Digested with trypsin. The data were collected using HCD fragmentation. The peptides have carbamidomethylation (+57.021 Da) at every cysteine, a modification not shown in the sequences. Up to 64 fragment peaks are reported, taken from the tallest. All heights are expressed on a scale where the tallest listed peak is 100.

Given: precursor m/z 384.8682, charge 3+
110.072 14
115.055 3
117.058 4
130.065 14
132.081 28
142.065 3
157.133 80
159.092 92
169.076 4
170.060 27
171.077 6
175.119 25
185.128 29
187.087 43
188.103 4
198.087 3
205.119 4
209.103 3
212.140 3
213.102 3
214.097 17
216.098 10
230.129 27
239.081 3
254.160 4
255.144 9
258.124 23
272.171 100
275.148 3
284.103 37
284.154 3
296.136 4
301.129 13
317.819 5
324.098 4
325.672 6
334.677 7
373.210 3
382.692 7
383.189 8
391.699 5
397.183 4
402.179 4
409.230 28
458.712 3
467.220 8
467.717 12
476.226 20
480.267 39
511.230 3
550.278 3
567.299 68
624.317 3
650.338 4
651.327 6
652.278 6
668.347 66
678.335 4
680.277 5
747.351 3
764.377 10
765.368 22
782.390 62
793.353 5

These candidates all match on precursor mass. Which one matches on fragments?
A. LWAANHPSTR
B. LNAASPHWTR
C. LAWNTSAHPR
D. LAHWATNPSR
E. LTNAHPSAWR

C; LAWNTSAHPR. b and y ions matched to peaks: 3 for A, 1 for B, 12 for C, 2 for D and 1 for E.

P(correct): 0.99
Interpreted peaks:
- 272.171: y2
- 159.092: W immonium
- 157.133: a2
- 567.299: y5
- 668.347: y6
- 782.390: y7
- 480.267: y4
- 185.128: b2
- 409.230: y3
- 230.129: internal AW-CO
- 175.119: y1
- 258.124: internal AW
- 765.368: y7-NH3
- 476.226: y8-NH3++
- 110.072: H immonium
- 301.129: internal WN
- 764.377: y7-H2O
- 216.098: internal NT
- 255.144: y2-NH3
- 383.189: y7-NH3++
- 382.692: y7-H2O++
- 334.677: y6++
- 325.672: y6-H2O++
- 651.327: y6-NH3
- 391.699: y7++
- 397.183: internal TSAH
- 650.338: y6-H2O
- 188.103: internal NT-CO
- 402.179: internal WNT
- 254.160: y2-H2O
- 205.119: y3++
- 296.136: internal SAH
- 550.278: y5-NH3
- 209.103: internal AH
- 198.087: internal NT-H2O
- 284.154: y5++
- 275.148: y5-H2O++